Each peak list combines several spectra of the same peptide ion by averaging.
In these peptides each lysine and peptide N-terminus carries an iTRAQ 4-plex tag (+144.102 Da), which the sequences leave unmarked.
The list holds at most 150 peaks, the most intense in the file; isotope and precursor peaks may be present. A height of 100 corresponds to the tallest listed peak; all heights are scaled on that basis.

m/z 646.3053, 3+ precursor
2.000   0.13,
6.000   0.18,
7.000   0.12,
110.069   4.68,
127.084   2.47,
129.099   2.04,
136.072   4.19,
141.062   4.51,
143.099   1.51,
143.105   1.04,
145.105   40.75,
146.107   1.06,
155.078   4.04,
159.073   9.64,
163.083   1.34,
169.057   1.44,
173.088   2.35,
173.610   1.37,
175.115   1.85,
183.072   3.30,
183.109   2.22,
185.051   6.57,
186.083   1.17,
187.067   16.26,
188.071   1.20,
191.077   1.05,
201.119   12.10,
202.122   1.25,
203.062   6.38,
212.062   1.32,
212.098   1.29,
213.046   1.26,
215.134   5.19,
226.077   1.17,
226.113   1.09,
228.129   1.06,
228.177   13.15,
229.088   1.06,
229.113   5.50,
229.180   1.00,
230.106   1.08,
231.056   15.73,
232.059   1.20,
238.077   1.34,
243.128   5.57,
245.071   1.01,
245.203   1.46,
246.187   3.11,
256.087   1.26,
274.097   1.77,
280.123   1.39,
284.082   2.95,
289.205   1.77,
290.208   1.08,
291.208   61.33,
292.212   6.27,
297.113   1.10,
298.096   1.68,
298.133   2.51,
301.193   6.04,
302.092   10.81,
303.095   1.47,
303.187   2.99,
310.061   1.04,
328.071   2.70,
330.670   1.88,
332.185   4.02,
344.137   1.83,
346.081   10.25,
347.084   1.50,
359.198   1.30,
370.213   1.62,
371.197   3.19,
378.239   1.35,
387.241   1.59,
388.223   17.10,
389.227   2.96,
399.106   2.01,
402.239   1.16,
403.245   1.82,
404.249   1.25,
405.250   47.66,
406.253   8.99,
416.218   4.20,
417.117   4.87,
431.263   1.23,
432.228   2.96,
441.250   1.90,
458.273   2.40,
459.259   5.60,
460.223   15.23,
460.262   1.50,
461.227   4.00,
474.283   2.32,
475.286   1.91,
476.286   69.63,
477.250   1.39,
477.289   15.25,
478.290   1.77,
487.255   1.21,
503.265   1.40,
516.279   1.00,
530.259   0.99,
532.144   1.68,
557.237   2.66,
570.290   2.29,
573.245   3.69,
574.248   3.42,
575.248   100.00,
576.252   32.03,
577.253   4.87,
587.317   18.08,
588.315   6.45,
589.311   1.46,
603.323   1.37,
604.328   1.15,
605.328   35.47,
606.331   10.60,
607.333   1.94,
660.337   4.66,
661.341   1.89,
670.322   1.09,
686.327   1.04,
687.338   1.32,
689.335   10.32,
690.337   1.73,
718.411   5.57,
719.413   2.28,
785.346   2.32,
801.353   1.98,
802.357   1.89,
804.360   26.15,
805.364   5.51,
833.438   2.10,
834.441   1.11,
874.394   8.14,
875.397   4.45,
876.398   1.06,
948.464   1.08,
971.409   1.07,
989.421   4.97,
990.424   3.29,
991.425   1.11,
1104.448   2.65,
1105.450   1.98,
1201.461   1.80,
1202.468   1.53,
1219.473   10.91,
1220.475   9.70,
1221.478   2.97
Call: WEDIDADDDLEANK (prob. 0.98)
Elemental formula: C77[13C]6H125N19[15N]2O32 | Bond coverage: 10 of 13 | Order not fixed by the main ion series: W1-E2, I4-A6
Annotation:
y1 291.208
y2 405.250
y3 476.286
y4 605.328
y5 718.411
y6 833.438
y7 948.464
b2 460.223
b3 575.248
b6 874.394
b7 989.421
b8 1104.448
b9 1219.473
y2-H2O 387.241
y2-NH3 388.223
y3-H2O 458.273
y3-NH3 459.259
y4-H2O 587.317
b3-H2O 557.237
b4-H2O 670.322
b5-H2O 785.346
b7-H2O 971.409
b9-H2O 1201.461
a1 303.187
a2 432.228
internal DA-CO 159.073
internal AN 186.083
internal DA 187.067
internal DI-CO 201.119
internal DD-CO 203.062
internal LE-CO 215.134
internal DI 229.113
internal DD 231.056
internal LE 243.128
internal ED 245.071
internal DAD 302.092
internal DID 344.137
internal DDD 346.081
internal DADD 417.117
tag ion 145.105
tag ion iso1 146.107
internal DA iso1 188.071
internal DI-CO iso1 202.122
internal DD iso1 232.059
y1 iso1 292.212
internal DAD iso1 303.095
internal DDD iso1 347.084
y2-NH3 iso1 389.227
y2 iso1 406.253
y3-NH3 iso1 460.262
b2 iso1 461.227
y3 iso1 477.289
y3 iso2 478.290
b3 iso1 576.252
b3 iso2 577.253
y4-H2O iso1 588.315
y4-H2O iso2 589.311
y4 iso1 606.331
y4 iso2 607.333
y5 iso1 719.413
y6 iso1 834.441
b6 iso1 875.397
b6 iso2 876.398
b7 iso1 990.424
b7 iso2 991.425
b8 iso1 1105.450
b9-H2O iso1 1202.468
b9 iso1 1220.475
b9 iso2 1221.478

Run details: The sample material stems from Plasmodium falciparum. Fragmented using HCD.